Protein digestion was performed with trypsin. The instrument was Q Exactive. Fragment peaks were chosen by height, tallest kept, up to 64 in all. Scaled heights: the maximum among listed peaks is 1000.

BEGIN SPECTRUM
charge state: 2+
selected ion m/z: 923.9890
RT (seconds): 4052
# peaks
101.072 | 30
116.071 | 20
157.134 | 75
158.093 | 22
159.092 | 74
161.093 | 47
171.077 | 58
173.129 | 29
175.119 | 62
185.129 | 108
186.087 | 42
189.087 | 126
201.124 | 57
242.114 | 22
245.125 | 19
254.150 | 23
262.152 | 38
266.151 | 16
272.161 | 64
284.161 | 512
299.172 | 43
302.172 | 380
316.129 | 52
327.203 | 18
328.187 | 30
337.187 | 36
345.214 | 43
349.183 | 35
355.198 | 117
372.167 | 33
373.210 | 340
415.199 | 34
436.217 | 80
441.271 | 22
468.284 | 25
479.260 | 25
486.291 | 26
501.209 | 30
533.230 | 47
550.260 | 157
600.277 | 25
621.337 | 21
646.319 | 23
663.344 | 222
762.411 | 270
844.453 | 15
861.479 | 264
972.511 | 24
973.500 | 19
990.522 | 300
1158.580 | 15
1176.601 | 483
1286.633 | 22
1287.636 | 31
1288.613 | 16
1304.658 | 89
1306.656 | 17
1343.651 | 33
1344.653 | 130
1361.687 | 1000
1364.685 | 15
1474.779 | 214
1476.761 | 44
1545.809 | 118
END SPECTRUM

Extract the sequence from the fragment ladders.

The precursor m/z of 923.9890 at charge 2+ translates to a neutral mass of 1845.963 Da.

y-ion ladder, read starting at the C-terminus, from H2O plus a proton (19.018):
y1 175.119: +156.101 = R
y2 262.152: +87.033 = S
y3 349.183: +87.031 = S
y4 436.217: +87.034 = S
y5 550.260: +114.043 = N
y6 663.344: +113.084 = L/I
y7 762.411: +99.067 = V
y8 861.479: +99.068 = V
y9 990.522: +129.043 = E
y10 1176.601: +186.079 = W
y11 1304.658: +128.057 = Q
y12 1361.687: +57.029 = G
y13 1474.779: +113.092 = L/I
y14 1545.809: +71.030 = A
Remaining mass between the last y ion and MH+: 301.16 = a gap of unknown composition

b ladder (N-terminus first), start = proton (1.007):
b2 189.087: +188.080 = perhaps G + M, or S + T (order unknown)
b3 302.172: +113.085 = L/I
b4 373.210: +71.038 = A
b5 486.291: +113.081 = L/I

So far the sequence reads <188.080>LALGQWEVVLNSSSR, with masses in place of the unread parts. L = Leu or Ile.

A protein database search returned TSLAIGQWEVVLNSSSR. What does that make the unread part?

188.080 = TS (calculated 188.080)
Its calculated mass is 1845.958 Da, and the precursor gives 1845.963.

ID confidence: 99%
Assignments:
* 101.072 = imm(Q)
* 157.134 = int. LA-28
* 158.093 = y1-17
* 159.092 = imm(W)
* 161.093 = a2
* 171.077 = b2-18
* 173.129 = int. SL-28
* 175.119 = y1
* 185.129 = int. LA
* 186.087 = int. GQ
* 189.087 = b2
* 201.124 = int. SL
* 245.125 = y2-17
* 254.150 = int. SLA-18
* 262.152 = y2
* 272.161 = int. SLA
* 284.161 = b3-18
* 299.172 = int. IGQ
* 302.172 = b3
* 316.129 = int. WE
* 327.203 = int. VLN
* 328.187 = int. EVV
* 345.214 = a4
* 349.183 = y3
* 355.198 = b4-18
* 372.167 = int. GQW
* 373.210 = b4
* 415.199 = int. WEV
* 436.217 = y4
* 441.271 = int. EVVL
* 468.284 = b5-18
* 486.291 = b5
* 501.209 = int. GQWE
* 533.230 = y5-17
* 550.260 = y5
* 646.319 = y6-17
* 663.344 = y6
* 762.411 = y7
* 844.453 = y8-17
* 861.479 = y8
* 972.511 = y9-18
* 973.500 = y9-17
* 990.522 = y9
* 1158.580 = y10-18
* 1176.601 = y10
* 1287.636 = y11-17
* 1304.658 = y11
* 1344.653 = y12-17
* 1361.687 = y12
* 1474.779 = y13
* 1545.809 = y14